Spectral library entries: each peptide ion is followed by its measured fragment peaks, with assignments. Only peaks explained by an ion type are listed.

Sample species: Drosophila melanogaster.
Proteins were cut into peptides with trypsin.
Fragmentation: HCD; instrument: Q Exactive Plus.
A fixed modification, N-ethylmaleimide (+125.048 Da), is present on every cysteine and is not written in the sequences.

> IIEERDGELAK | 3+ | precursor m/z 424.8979
129.102 = 3440 y1-H2O+; 130.087 = 1676 y1-NH3+; 147.113 = 3206 y1+; 199.181 = 5181 a2+
200.140 = 381 y2-H2O+; 218.150 = 1727 y2+; 227.176 = 970 b2+; 331.234 = 518 y3+
394.718 = 346 y7++; 459.238 = 1957 y8++; 514.754 = 1146 y9-H2O++; 517.299 = 359 y5+
523.760 = 10000 y9++; 580.302 = 9829 y10++; 942.453 = 863 b8+
Assignment confidence: confident, 99%

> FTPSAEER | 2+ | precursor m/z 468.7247
70.066 = 3291 imm. P; 74.061 = 247 imm. T; 84.045 = 266 imm. E-H2O; 120.081 = 2010 imm. F
157.097 = 405 int PS-CO; 175.119 = 826 y1+; 185.092 = 696 int PS; 221.129 = 4141 a2+
249.124 = 1903 b2+; 304.162 = 810 y2+; 335.661 = 193 y6-H2O++; 344.667 = 10000 y6++
395.191 = 182 y7++; 504.242 = 815 b5+; 591.274 = 2026 y5+; 671.301 = 193 y6-NH3+
688.326 = 5645 y6+
Assignment confidence: confident, 99%

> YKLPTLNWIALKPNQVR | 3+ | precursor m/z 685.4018
175.119 = 682 y1+; 275.139 = 378 b2-NH3+; 292.166 = 3105 b2+; 387.239 = 895 b3-H2O+
388.222 = 358 b3-NH3+; 405.250 = 3093 b3+; 426.235 = 458 int PTLN; 550.654 = 769 y14+++
612.313 = 466 int PTLNW; 613.342 = 3596 y5+; 725.397 = 442 int PTLNWI; 726.430 = 696 y12++
741.437 = 1224 y6+; 776.952 = 592 y13++; 816.965 = 459 y14-NH3++; 825.478 = 10000 y14++
854.521 = 870 y7+; 882.020 = 3982 y15++; 925.558 = 2537 y8+; 1038.641 = 1266 y9+
1224.724 = 622 y10+
Assignment confidence: confident, 99%